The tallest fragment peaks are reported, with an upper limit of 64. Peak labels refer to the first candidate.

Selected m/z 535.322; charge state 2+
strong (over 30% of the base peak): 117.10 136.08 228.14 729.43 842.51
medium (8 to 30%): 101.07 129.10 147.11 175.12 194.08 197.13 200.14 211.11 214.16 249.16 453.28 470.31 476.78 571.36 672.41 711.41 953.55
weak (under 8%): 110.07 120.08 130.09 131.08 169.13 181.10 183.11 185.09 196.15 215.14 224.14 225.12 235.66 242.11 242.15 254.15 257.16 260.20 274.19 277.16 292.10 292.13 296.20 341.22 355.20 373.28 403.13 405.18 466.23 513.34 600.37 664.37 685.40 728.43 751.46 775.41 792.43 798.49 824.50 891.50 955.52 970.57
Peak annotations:
y1: 175.12
y2: 274.19
y4: 470.31
y5: 571.36
y6: 672.41
y7: 729.43
y8: 842.51
y9: 970.57
b2: 228.14
b3: 341.22
y2-NH3: 257.16
y4-NH3: 453.28
y7-H2O: 711.41
y8-H2O: 824.50
y9-NH3: 953.55
y9-H2O++: 476.78
b2-NH3: 211.11
a2: 200.14
int PV-CO: 169.13
int PV: 197.13
int QL-CO: 214.16
int QL: 242.15
int PVV: 296.20
immonium Q: 101.07
Ranking:
1. VQLGTTPVVR [99%]
PTMs: none
Formula: C47H84N14O14
Calculated monoisotopic mass: 1068.6291 Da
Share of listed intensity explained: 62%
Bond coverage: 8 of 9
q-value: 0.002
Order not shown by the fragments: P7-V8

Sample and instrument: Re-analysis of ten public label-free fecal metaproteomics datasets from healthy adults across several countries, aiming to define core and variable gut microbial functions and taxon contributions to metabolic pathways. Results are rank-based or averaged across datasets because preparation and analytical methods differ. Recorded for this sample: organism: human gut metagenome; material: feces; clinical group: healthy. The proteins had been digested by trypsin. Mass spectrometer orbitrap, fragmentation HCD.